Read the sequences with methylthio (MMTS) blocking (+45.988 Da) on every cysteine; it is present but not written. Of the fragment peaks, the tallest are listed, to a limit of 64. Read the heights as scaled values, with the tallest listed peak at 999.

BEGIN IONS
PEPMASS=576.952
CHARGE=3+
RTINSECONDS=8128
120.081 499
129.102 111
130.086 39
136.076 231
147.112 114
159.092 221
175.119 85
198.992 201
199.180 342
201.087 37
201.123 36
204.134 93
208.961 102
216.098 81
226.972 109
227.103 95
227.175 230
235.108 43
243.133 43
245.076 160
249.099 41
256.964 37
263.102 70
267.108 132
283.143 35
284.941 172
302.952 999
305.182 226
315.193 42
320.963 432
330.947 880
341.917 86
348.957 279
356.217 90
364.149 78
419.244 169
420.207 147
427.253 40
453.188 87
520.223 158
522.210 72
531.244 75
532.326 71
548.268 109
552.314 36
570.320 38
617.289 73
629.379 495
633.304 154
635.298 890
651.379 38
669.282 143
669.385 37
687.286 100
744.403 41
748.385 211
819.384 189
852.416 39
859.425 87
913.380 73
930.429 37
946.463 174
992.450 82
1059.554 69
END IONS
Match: LLEAYFDEISQDTGK - 99%
Modifications: none
Calculated mass: 1727.8254 Da
Matched intensity: 36%
Cleavages seen: 12 of 14
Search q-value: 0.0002
Peak labels: y1 +K = 147.112; y2 +G = 204.134; y3 +T = 305.182; y4 +D = 420.207; y5 +Q = 548.268; y6 +S = 635.298; y7 +I = 748.385; y9 +DE = 992.450; b2 +LL = 227.175; b3 +E = 356.217; b4 +A = 427.253; b7 +YFD = 852.416; y1-H2O = 129.102; y1-NH3 = 130.086; y5-NH3 = 531.244; y6-H2O = 617.289; a2 = 199.180; EAY internal = 364.149; imm(F) = 120.081; imm(Y) = 136.076
Likely interfering peptide: EHWSFPEWIDEEK/3 at m/z 577.92, with b2 = 267.108; b3 = 453.188; y4 = 520.223; y5 = 633.304; b5 = 687.286; y6 = 819.384; b7 = 913.380

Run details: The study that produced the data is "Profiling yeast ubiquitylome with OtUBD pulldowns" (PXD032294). The sample was sourced from Saccharomyces cerevisiae. The sample: material: whole cell lysate, affinity pulldown eluate; medium: YPD; time: mid-exponential phase. Proteins were proteolysed with trypsin. Spectrometer: Q Exactive.